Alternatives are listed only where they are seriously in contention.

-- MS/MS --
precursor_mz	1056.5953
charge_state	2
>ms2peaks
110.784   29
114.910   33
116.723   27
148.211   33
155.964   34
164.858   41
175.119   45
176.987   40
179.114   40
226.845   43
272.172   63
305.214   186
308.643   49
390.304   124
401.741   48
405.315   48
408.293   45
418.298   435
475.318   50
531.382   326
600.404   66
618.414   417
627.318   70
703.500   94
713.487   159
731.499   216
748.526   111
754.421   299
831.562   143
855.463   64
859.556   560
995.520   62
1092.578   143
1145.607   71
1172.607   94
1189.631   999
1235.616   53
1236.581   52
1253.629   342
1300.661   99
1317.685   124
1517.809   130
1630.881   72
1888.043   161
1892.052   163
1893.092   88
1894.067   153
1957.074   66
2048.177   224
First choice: [TMTpro]-LLSLQPPGM[Oxidation]TPVSQAPR
How sure: high
PTMs: a TMTpro tag on the N-terminus and oxidation on M9 | Calculated mass: 2111.1734 Da | Share of listed intensity explained: 74% | Organism: Mus musculus | Neutral mass: 2111.176 Da
Peaks accounted for: 1189.631 is y12-CH4SO, 859.556 is b5, 418.298 is b1, 618.414 is b3, 1253.629 is y12, 531.382 is b2, 754.421 is y7, 731.499 is b4, 305.214 is tag ion, 713.487 is b4-H2O, 1092.578 is y11-CH4SO, 831.562 is a5, 1517.809 is y15-CH4SO, 1317.685 is y13-CH4SO, 390.304 is a1, 703.500 is a4, 1630.881 is y16-CH4SO, 627.318 is y12^2, 600.404 is b3-H2O, 855.463 is y8, 272.172 is y2, 995.520 is y10-CH4SO, 1235.616 is y12-H2O, 175.119 is y1

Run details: Sample: Mus musculus. Experimental condition: strain: C57BL/6J; genotype: wild type; mixed in run: ages 6, 15, 24 and 30 months. Proteolysis: trypsin. The instrument used was Orbitrap Fusion Lumos.